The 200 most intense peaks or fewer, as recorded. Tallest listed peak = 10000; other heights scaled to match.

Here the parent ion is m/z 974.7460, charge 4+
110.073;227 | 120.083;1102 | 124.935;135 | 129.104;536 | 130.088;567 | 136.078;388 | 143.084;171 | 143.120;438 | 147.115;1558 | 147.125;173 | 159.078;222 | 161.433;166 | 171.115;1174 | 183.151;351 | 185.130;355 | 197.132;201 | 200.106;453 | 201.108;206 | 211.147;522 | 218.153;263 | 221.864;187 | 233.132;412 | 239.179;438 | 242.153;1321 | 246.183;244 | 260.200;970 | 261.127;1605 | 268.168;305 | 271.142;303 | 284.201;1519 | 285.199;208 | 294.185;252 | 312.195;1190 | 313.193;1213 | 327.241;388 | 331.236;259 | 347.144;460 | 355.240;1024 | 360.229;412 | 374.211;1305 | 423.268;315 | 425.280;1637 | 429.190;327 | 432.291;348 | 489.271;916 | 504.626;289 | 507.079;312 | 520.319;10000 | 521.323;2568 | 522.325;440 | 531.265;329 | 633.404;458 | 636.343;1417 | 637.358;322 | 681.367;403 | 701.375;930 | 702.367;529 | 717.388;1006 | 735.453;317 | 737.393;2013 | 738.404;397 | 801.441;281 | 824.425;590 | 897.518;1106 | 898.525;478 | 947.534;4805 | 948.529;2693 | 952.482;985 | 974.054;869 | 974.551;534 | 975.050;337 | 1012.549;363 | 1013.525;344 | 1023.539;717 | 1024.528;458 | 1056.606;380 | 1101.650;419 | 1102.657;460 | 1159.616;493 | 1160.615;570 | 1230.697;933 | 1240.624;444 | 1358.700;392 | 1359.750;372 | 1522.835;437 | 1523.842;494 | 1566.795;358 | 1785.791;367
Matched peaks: 520.32 is y4; 521.32 is y4 isotope; 147.12 is y1; 284.20 is internal IGI; 242.15 is internal AIG; 374.21 is internal IPY; 313.19 is internal LAQ; 312.20 is internal TIP; 897.52 is y7; 120.08 is imm(F); 355.24 is internal IGIA; 717.39 is b20 3+; 260.20 is y2; 489.27 is b13 3+; 1160.62 is y9 isotope; 130.09 is y1-NH3; 129.10 is y1-H2O; 1159.62 is y9; 898.53 is y7 isotope; 633.40 is y5; 522.33 is y4 2nd isotope; 136.08 is imm(Y); 1012.55 is y8; 423.27 is y3; 271.14 is internal AAQ; 294.19 is internal TIP-H2O
What it could be: {"YKYAIGSLNEGRIGIAAQMLGLAQGC[Carbamidomethyl]FDYTIPYIK isolated at M+1": "outside chance, 35%", "YKYAIGSLNEGRIGIAAQ[Deamidated]MLGLAQGC[Carbamidomethyl]FDYTIPYIK": "outside chance, 25%", "YKYAIGSLNEGRIGIAAQMLGLAQ[Deamidated]GC[Carbamidomethyl]FDYTIPYIK": "outside chance, 20%", "YKYAIGSLN[Deamidated]EGRIGIAAQMLGLAQGC[Carbamidomethyl]FDYTIPYIK": "outside chance, 10%"}
Protein: Short/branched chain specific acyl-CoA dehydrogenase, mitochondrial (ACADSB, P45954); Precursor neutral mass: 3894.955 Da (M+1 peak)

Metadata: The sample analysed here came from Homo sapiens. Fragmentation mode: HCD.